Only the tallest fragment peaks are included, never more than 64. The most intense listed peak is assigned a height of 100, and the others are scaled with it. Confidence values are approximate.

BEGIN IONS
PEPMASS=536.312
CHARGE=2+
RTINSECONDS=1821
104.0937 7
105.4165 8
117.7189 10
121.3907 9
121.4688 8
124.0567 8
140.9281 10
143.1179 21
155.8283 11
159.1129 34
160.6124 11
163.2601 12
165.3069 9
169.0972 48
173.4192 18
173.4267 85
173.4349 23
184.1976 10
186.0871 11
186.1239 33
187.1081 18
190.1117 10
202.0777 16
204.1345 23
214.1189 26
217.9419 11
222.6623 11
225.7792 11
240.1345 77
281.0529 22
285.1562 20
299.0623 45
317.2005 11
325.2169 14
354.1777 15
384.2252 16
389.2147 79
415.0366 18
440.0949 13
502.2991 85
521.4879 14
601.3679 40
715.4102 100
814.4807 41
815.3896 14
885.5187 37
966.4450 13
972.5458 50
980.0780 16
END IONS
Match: VSAVNVIGQGK
P(correct): 0.99
Also possible: none in contention
Modifications: none; Monoisotopic mass: 1070.6084 Da; Stretches of unproven order: G8-Q9, G10-K11
Peak assignments: y7 (715.4102), y5 (502.2991), y4 (389.2147), b3-H2O (240.1345), y10 (972.5458), b2-H2O (169.0972), y8 (814.4807), y6 (601.3679), y9 (885.5187), a2 (159.1129), y2-H2O (186.1239), internal-VN (214.1189), y2 (204.1345), internal-AVN (285.1562), b2 (187.1081), internal-AVNV (384.2252), internal-GQ (186.0871)

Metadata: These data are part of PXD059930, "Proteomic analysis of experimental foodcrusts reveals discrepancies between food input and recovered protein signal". Digestion of the proteins employed trypsin. Instrument: Orbitrap Fusion; fragmentation: HCD.